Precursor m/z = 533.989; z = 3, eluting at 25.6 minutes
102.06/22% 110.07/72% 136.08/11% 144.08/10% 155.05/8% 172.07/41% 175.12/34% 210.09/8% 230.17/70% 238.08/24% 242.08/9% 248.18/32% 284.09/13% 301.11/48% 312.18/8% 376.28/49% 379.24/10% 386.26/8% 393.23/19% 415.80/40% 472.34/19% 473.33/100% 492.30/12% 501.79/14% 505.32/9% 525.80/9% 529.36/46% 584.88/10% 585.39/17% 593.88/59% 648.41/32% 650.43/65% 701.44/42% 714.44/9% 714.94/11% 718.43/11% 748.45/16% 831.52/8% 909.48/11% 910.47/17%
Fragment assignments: 102.06 (immonium E), 144.08 (a2), 155.05 (b2-NH3), 172.07 (b2), 230.17 (intact tag), 284.09 (b3-NH3), 301.11 (b3), 376.28 (y1), 415.80 (y3++), 472.34 (y4++), 473.33 (y2), 529.36 (y5++), 584.88 (y6-H2O++), 593.88 (y6++), 650.43 (y7++), 714.44 (internal ENIK(tmt)), 714.94 (y8++)
Likeliest peptide: NGELENIK(tmt)PK(tmt), firm
Formula: C65[13C]8H124N16[15N]2O21
Protein's organism: Rattus norvegicus
Measured neutral mass: 1598.945 Da
Stretches of unproven order: N1-G2

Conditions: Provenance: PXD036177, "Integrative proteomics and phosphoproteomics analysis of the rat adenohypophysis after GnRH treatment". The sample under study is from Rattus norvegicus. The sample: material: adenohypophysis; multiplexed conditions: negative control and GnRH (gonadorelin) treated. The enzyme used for digestion was trypsin. Fragmentation by HCD; spectra measured on Q Exactive HF.